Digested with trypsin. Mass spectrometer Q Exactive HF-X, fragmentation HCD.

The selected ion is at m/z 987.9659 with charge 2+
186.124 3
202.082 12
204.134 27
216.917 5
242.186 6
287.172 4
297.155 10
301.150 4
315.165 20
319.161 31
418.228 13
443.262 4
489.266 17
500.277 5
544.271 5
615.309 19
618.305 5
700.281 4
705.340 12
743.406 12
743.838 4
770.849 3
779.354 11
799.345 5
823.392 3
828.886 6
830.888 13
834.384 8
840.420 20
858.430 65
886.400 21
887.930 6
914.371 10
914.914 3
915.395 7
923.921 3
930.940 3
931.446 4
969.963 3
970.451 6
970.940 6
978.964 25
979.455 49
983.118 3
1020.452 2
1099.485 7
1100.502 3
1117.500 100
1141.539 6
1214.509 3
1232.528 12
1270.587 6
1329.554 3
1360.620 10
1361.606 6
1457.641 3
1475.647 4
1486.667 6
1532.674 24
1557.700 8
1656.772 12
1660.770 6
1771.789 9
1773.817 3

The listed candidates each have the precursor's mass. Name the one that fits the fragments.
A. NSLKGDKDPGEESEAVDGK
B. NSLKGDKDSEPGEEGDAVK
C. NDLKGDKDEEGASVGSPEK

Selected: A, NSLKGDKDPGEESEAVDGK.

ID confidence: 0.99
What each peak is: 186.124 = y2-H2O, 202.082 = b2, 204.134 = y2, 242.186 = int. LK, 287.172 = a3, 297.155 = b3-H2O, 301.150 = y3-H2O, 315.165 = b3, 319.161 = y3, 418.228 = y4, 443.262 = b4, 489.266 = y5, 500.277 = b5, 615.309 = b6, 618.305 = y6, 705.340 = y7, 743.406 = b7, 743.838 = b14++, 770.849 = b15-NH3++, 779.354 = b15++, 828.886 = b16++, 830.888 = y16++, 834.384 = y8, 840.420 = b8-H2O, 858.430 = b8, 886.400 = b17++, 914.914 = b18++, 930.940 = y18++, 931.446 = y18++ isotope, 978.964 = precursor-H2O++, 979.455 = precursor-NH3++, 1020.452 = y10, 1099.485 = y11-H2O, 1117.500 = y11, 1141.539 = b11, 1214.509 = y12-H2O, 1232.528 = y12, 1270.587 = b12, 1360.620 = y13, 1457.641 = y14-H2O, 1475.647 = y14, 1486.667 = b14, 1532.674 = y15, 1557.700 = b15, 1656.772 = b16, 1660.770 = y16, 1771.789 = b17